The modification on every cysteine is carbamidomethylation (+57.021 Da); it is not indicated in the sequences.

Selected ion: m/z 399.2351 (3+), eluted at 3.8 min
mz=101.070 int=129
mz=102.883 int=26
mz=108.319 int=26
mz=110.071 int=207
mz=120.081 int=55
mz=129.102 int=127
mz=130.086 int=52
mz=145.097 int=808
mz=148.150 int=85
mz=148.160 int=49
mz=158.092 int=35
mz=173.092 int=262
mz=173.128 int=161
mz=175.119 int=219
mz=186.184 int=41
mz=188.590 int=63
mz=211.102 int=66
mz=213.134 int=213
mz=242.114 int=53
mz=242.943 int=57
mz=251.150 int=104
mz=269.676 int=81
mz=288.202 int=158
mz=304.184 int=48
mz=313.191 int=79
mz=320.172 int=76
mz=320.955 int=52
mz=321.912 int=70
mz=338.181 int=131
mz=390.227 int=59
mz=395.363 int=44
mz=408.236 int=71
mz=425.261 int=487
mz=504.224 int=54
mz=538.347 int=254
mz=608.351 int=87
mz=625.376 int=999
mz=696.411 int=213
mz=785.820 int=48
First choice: LKNQSSLLHR
Conf.: good
Could also be: n/a
Theoretical neutral mass: 1194.6833 Da | Cleavages seen: 4 of 9 | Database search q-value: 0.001 | Stretches of unproven order: L1-S5, L8-H9
Assignments:
101.07 → Imm-Q
110.07 → Imm-H
158.09 → y1-NH3
175.12 → y1
213.13 → y3 2+
251.15 → int. LH
269.68 → y4 2+
304.18 → y5-H2O 2+
313.19 → y5 2+
408.24 → y3-NH3
425.26 → y3
538.35 → y4
608.35 → y5-NH3
625.38 → y5

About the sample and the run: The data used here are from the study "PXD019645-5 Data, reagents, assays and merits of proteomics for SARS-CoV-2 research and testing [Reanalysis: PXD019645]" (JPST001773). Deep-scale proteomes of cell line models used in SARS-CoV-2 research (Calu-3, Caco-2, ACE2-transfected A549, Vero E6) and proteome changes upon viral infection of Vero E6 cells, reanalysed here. Cleaved with trypsin. The mass spectrometer was Orbitrap Fusion Lumos.